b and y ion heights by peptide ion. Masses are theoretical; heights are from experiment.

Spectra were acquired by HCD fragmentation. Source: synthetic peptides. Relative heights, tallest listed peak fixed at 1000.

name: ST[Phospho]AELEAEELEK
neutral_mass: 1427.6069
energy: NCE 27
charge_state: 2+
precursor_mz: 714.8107
msms:
  - mass: 147.11
    i: 120
    ion: "y1"
  - mass: 269.05
    i: 120
    ion: "b2"
  - mass: 276.16
    i: 120
    ion: "y2"
  - mass: 340.09
    i: 40
    ion: "b3"
  - mass: 389.24
    i: 110
    ion: "y3"
  - mass: 469.13
    i: 230
    ion: "b4"
  - mass: 480.75
    i: 30
    ion: "y8++"
  - mass: 518.28
    i: 140
    ion: "y4"
  - mass: 545.27
    i: 10
    ion: "y9++"
  - mass: 580.79
    i: 20
    ion: "y10++"
  - mass: 582.22
    i: 30
    ion: "b5"
  - mass: 647.32
    i: 250
    ion: "y5"
  - mass: 711.26
    i: 30
    ion: "b6"
  - mass: 718.36
    i: 790
    ion: "y6"
  - mass: 847.40
    i: 1000
    ion: "y7"
  - mass: 960.49
    i: 980
    ion: "y8"
  - mass: 1089.53
    i: 500
    ion: "y9"
  - mass: 1160.57
    i: 240
    ion: "y10"

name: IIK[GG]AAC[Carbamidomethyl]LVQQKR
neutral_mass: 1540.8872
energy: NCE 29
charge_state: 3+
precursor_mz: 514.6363
msms:
  - mass: 175.12
    i: 110
    ion: "y1"
  - mass: 227.18
    i: 90
    ion: "b2"
  - mass: 303.21
    i: 30
    ion: "y2"
  - mass: 329.70
    i: 30
    ion: "y5++"
  - mass: 386.21
    i: 10
    ion: "b6++"
  - mass: 431.27
    i: 70
    ion: "y3"
  - mass: 442.75
    i: 20
    ion: "b7++"
  - mass: 466.26
    i: 60
    ion: "y7++"
  - mass: 469.31
    i: 40
    ion: "b3"
  - mass: 501.78
    i: 90
    ion: "y8++"
  - mass: 537.30
    i: 340
    ion: "y9++"
  - mass: 559.33
    i: 270
    ion: "y4"
  - mass: 611.39
    i: 10
    ion: "b5"
  - mass: 658.37
    i: 1000
    ion: "y10++"
  - mass: 714.91
    i: 270
    ion: "y11++"
  - mass: 884.50
    i: 50
    ion: "b7"
  - mass: 931.51
    i: 70
    ion: "y7"
  - mass: 1002.55
    i: 90
    ion: "y8"
  - mass: 1073.59
    i: 60
    ion: "y9"

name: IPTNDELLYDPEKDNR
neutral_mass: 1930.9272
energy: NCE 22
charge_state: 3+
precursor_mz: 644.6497
msms:
  - mass: 211.14
    i: 200
    ion: "b2"
  - mass: 289.16
    i: 800
    ion: "y2"
  - mass: 379.69
    i: 1000
    ion: "y6++"
  - mass: 822.39
    i: 800
    ion: "b14++"
  - mass: 861.40
    i: 800
    ion: "y14++"
  - mass: 909.93
    i: 1000
    ion: "y15++"

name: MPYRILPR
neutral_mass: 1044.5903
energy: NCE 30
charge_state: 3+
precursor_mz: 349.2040
msms:
  - mass: 175.12
    i: 50
    ion: "y1"
  - mass: 272.17
    i: 60
    ion: "y2"
  - mass: 327.72
    i: 30
    ion: "y5++"
  - mass: 385.26
    i: 20
    ion: "y3"
  - mass: 409.26
    i: 200
    ion: "y6++"
  - mass: 457.78
    i: 1000
    ion: "y7++"
  - mass: 498.34
    i: 60
    ion: "y4"

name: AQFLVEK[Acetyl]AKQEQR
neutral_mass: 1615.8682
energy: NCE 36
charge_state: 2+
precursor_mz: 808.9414
msms:
  - mass: 175.12
    i: 70
    ion: "y1"
  - mass: 200.10
    i: 1000
    ion: "b2"
  - mass: 303.18
    i: 330
    ion: "y2"
  - mass: 347.17
    i: 690
    ion: "b3"
  - mass: 460.26
    i: 60
    ion: "b4"
  - mass: 560.28
    i: 210
    ion: "y4"
  - mass: 635.86
    i: 60
    ion: "y10++"
  - mass: 688.37
    i: 270
    ion: "y5"
  - mass: 709.39
    i: 60
    ion: "y11++"
  - mass: 759.41
    i: 410
    ion: "y6"
  - mass: 929.52
    i: 430
    ion: "y7"
  - mass: 1058.56
    i: 820
    ion: "y8"
  - mass: 1157.63
    i: 750
    ion: "y9"
  - mass: 1270.71
    i: 300
    ion: "y10"
  - mass: 1417.78
    i: 270
    ion: "y11"

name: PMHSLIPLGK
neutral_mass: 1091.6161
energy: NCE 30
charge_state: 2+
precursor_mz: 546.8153
msms:
  - mass: 147.11
    i: 230
    ion: "y1"
  - mass: 204.13
    i: 420
    ion: "y2"
  - mass: 229.10
    i: 90
    ion: "b2"
  - mass: 317.22
    i: 60
    ion: "y3"
  - mass: 366.16
    i: 270
    ion: "b3"
  - mass: 388.71
    i: 60
    ion: "b7++"
  - mass: 414.27
    i: 650
    ion: "y4"
  - mass: 432.77
    i: 1000
    ion: "y8++"
  - mass: 453.19
    i: 60
    ion: "b4"
  - mass: 498.29
    i: 140
    ion: "y9++"
  - mass: 527.36
    i: 70
    ion: "y5"
  - mass: 566.28
    i: 120
    ion: "b5"
  - mass: 640.44
    i: 70
    ion: "y6"
  - mass: 679.36
    i: 320
    ion: "b6"
  - mass: 727.47
    i: 360
    ion: "y7"
  - mass: 864.53
    i: 330
    ion: "y8"
  - mass: 889.50
    i: 80
    ion: "b8"

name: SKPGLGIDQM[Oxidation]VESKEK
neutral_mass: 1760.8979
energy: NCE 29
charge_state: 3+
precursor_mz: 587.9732
msms:
  - mass: 147.11
    i: 40
    ion: "y1"
  - mass: 216.13
    i: 230
    ion: "b2"
  - mass: 276.16
    i: 20
    ion: "y2"
  - mass: 491.28
    i: 50
    ion: "y4"
  - mass: 497.75
    i: 20
    ion: "y8++"
  - mass: 555.26
    i: 20
    ion: "y9++"
  - mass: 620.33
    i: 60
    ion: "y5"
  - mass: 640.31
    i: 50
    ion: "y11++"
  - mass: 696.86
    i: 30
    ion: "y12++"
  - mass: 719.39
    i: 50
    ion: "y6"
  - mass: 725.37
    i: 70
    ion: "y13++"
  - mass: 768.43
    i: 20
    ion: "b8"
  - mass: 773.89
    i: 1000
    ion: "y14++"
  - mass: 866.43
    i: 20
    ion: "y7"
  - mass: 994.49
    i: 20
    ion: "y8"
  - mass: 1109.51
    i: 30
    ion: "y9"
  - mass: 1279.62
    i: 10
    ion: "y11"

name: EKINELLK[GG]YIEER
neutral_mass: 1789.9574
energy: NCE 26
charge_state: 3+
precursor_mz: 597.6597
msms:
  - mass: 175.12
    i: 60
    ion: "y1"
  - mass: 273.65
    i: 30
    ion: "y4++"
  - mass: 304.16
    i: 150
    ion: "y2"
  - mass: 355.18
    i: 40
    ion: "y5++"
  - mass: 364.20
    i: 30
    ion: "b6++"
  - mass: 371.23
    i: 50
    ion: "b3"
  - mass: 433.20
    i: 340
    ion: "y3"
  - mass: 476.25
    i: 470
    ion: "y6++"
  - mass: 485.27
    i: 30
    ion: "b4"
  - mass: 532.79
    i: 250
    ion: "y7++"
  - mass: 541.81
    i: 150
    ion: "b8++"
  - mass: 546.29
    i: 510
    ion: "y4"
  - mass: 589.33
    i: 60
    ion: "y8++"
  - mass: 614.31
    i: 110
    ion: "b5"
  - mass: 623.35
    i: 90
    ion: "b9++"
  - mass: 653.85
    i: 70
    ion: "y9++"
  - mass: 679.89
    i: 60
    ion: "b10++"
  - mass: 709.35
    i: 1000
    ion: "y5"
  - mass: 710.88
    i: 70
    ion: "y10++"
  - mass: 727.40
    i: 140
    ion: "b6"
  - mass: 744.41
    i: 30
    ion: "b11++"
  - mass: 767.42
    i: 180
    ion: "y11++"
  - mass: 840.48
    i: 230
    ion: "b7"
  - mass: 951.49
    i: 270
    ion: "y6"
  - mass: 1064.57
    i: 110
    ion: "y7"
  - mass: 1082.62
    i: 40
    ion: "b8"

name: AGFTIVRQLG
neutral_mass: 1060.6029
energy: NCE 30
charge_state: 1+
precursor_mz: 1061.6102
msms:
  - mass: 377.18
    i: 380
    ion: "b4"
  - mass: 473.28
    i: 210
    ion: "y4"
  - mass: 490.27
    i: 370
    ion: "b5"
  - mass: 589.33
    i: 240
    ion: "b6"
  - mass: 745.44
    i: 1000
    ion: "b7"
  - mass: 873.49
    i: 170
    ion: "b8"
  - mass: 986.58
    i: 350
    ion: "b9"

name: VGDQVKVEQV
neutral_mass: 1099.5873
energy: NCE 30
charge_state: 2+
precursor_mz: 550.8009
msms:
  - mass: 118.09
    i: 370
    ion: "y1"
  - mass: 157.10
    i: 540
    ion: "b2"
  - mass: 246.14
    i: 450
    ion: "y2"
  - mass: 272.12
    i: 380
    ion: "b3"
  - mass: 400.18
    i: 720
    ion: "b4"
  - mass: 428.23
    i: 200
    ion: "b8++"
  - mass: 492.26
    i: 240
    ion: "b9++"
  - mass: 499.25
    i: 640
    ion: "b5"
  - mass: 602.35
    i: 660
    ion: "y5"
  - mass: 627.35
    i: 510
    ion: "b6"
  - mass: 701.42
    i: 540
    ion: "y6"
  - mass: 726.41
    i: 460
    ion: "b7"
  - mass: 855.46
    i: 960
    ion: "b8"
  - mass: 944.50
    i: 500
    ion: "y8"
  - mass: 983.52
    i: 580
    ion: "b9"
  - mass: 1001.53
    i: 1000
    ion: "y9"

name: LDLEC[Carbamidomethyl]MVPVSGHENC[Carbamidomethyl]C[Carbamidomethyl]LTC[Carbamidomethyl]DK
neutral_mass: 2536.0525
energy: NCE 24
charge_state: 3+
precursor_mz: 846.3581
msms:
  - mass: 147.11
    i: 20
    ion: "y1"
  - mass: 229.12
    i: 110
    ion: "b2"
  - mass: 342.20
    i: 70
    ion: "b3"
  - mass: 422.17
    i: 10
    ion: "y3"
  - mass: 471.24
    i: 70
    ion: "b4"
  - mass: 523.22
    i: 20
    ion: "y4"
  - mass: 631.28
    i: 30
    ion: "b5"
  - mass: 697.27
    i: 20
    ion: "y11++"
  - mass: 734.33
    i: 20
    ion: "b13++"
  - mass: 740.78
    i: 50
    ion: "y12++"
  - mass: 762.32
    i: 40
    ion: "b6"
  - mass: 790.32
    i: 10
    ion: "y13++"
  - mass: 838.84
    i: 1000
    ion: "y14++"
  - mass: 861.38
    i: 50
    ion: "b7"
  - mass: 888.38
    i: 250
    ion: "y15++"
  - mass: 953.90
    i: 190
    ion: "y16++"
  - mass: 1033.91
    i: 410
    ion: "y17++"
  - mass: 1070.41
    i: 20
    ion: "y8"
  - mass: 1098.44
    i: 200
    ion: "y18++"
  - mass: 1154.98
    i: 60
    ion: "y19++"
  - mass: 1199.45
    i: 20
    ion: "y9"
  - mass: 1212.49
    i: 40
    ion: "y20++"
  - mass: 1480.56
    i: 10
    ion: "y12"
  - mass: 1676.68
    i: 30
    ion: "y14"

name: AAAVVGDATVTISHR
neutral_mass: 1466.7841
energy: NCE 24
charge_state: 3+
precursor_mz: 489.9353
msms:
  - mass: 143.08
    i: 270
    ion: "b2"
  - mass: 175.12
    i: 70
    ion: "y1"
  - mass: 214.12
    i: 260
    ion: "b3"
  - mass: 307.17
    i: 20
    ion: "y5++"
  - mass: 312.18
    i: 20
    ion: "y2"
  - mass: 313.19
    i: 130
    ion: "b4"
  - mass: 399.21
    i: 110
    ion: "y3"
  - mass: 407.23
    i: 30
    ion: "y7++"
  - mass: 442.75
    i: 50
    ion: "y8++"
  - mass: 500.26
    i: 50
    ion: "y9++"
  - mass: 512.29
    i: 60
    ion: "y4"
  - mass: 528.78
    i: 490
    ion: "y10++"
  - mass: 578.31
    i: 1000
    ion: "y11++"
  - mass: 613.34
    i: 240
    ion: "y5"
  - mass: 627.84
    i: 270
    ion: "y12++"
  - mass: 663.36
    i: 410
    ion: "y13++"
  - mass: 698.88
    i: 40
    ion: "y14++"
  - mass: 712.41
    i: 110
    ion: "y6"
  - mass: 813.46
    i: 90
    ion: "y7"
  - mass: 884.49
    i: 40
    ion: "y8"
  - mass: 999.52
    i: 30
    ion: "y9"
  - mass: 1056.54
    i: 90
    ion: "y10"
  - mass: 1155.61
    i: 20
    ion: "y11"
  - mass: 1156.62
    i: 10
    ion: "b13"

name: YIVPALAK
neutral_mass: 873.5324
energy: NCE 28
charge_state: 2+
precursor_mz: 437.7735
msms:
  - mass: 147.11
    i: 10
    ion: "y1"
  - mass: 218.15
    i: 40
    ion: "y2"
  - mass: 250.17
    i: 100
    ion: "y5++"
  - mass: 277.15
    i: 500
    ion: "b2"
  - mass: 299.70
    i: 30
    ion: "y6++"
  - mass: 331.23
    i: 50
    ion: "y3"
  - mass: 376.22
    i: 30
    ion: "b3"
  - mass: 402.27
    i: 30
    ion: "y4"
  - mass: 499.32
    i: 660
    ion: "y5"
  - mass: 598.39
    i: 1000
    ion: "y6"
  - mass: 711.48
    i: 140
    ion: "y7"